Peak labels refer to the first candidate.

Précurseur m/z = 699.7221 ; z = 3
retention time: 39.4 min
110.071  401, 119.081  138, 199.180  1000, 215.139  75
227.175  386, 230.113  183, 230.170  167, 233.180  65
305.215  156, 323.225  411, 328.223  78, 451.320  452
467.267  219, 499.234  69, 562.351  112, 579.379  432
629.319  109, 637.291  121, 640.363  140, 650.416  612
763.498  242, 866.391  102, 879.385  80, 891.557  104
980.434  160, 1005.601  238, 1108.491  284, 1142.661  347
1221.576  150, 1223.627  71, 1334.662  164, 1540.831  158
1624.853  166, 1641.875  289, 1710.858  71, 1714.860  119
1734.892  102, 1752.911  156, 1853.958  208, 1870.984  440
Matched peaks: y1 = 451.320, y2 = 579.379, y3 = 650.416, y4 = 763.498, y5 = 891.557, y6 = 1005.601, y7 = 1142.661, y8++ = 640.363, y10 = 1540.831, y11 = 1641.875, y13 = 1870.984, b2 = 227.175, b3 = 328.223, b11 = 1334.662, y2-NH3 = 562.351, y11-NH3 = 1624.853, y12-NH3 = 1752.911, y13-NH3 = 1853.958, a2 = 199.180, internal IT = 215.139, internal TQ = 230.113, H immonium = 110.071, whole tag = 305.215
Peptide matches:
1. LITQTFNHHNQLAQK[+304.2071]	confident
Modifications: a TMTpro tag on K15
Elemental formula: C87[13C]7H150N26[15N]2O26
Monoisotopic mass: 2096.1452 Da
Bonds covered: 12 of 14
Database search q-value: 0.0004
Protein match: Nuclear migration protein nudC (Nudc, Q63525)
Location: 54-68
Organism: Rattus norvegicus
Neutral mass: 2096.144 Da
Order not fixed by the main ion series: F6-N7

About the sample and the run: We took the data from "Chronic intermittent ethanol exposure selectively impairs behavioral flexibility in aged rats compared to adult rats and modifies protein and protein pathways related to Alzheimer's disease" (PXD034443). Sample from Rattus norvegicus. Proteins were proteolysed with trypsin. MS used: Q Exactive HF.